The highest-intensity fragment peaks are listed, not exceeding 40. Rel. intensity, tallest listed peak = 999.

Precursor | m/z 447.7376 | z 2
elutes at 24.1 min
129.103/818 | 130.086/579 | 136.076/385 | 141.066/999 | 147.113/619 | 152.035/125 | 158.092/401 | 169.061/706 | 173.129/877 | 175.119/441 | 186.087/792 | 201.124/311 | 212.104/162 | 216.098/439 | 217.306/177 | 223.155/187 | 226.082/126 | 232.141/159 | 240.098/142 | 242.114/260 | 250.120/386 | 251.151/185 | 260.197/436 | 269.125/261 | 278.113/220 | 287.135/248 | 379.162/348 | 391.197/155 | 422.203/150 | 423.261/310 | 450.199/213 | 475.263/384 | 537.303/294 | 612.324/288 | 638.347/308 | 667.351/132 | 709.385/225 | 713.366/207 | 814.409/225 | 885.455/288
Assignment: ANATNYLK (prob. 99%)
PTMs: none
Theoretical neutral mass: 893.4607 Da
Cleavages seen: 6 of 7
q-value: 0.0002
Assignments:
ion	m/z
y(1)-H2O	129.103
b(2)	186.087
b(2)-NH3	169.061
y(1)	147.113
y(1)-NH3	130.086
y(2)	260.197
a(2)	158.092
imm(Y)	136.076
internal TNY	379.162
y(3)	423.261
y(5)	638.347
y(4)	537.303
internal NAT-H2O	269.125
internal NAT	287.135
y(6)	709.385
internal ATNY	450.199
internal NYL	391.197
b(3)-NH3	240.098

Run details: The study's record names Candida albicans and Proteus mirabilis HI4320. The sample: strain: HI4320; medium: KBM cell culture medium; treatment: none (unconditioned medium); time: 5 h. Proteolysis: trypsin. Instrument of acquisition: Q Exactive HF.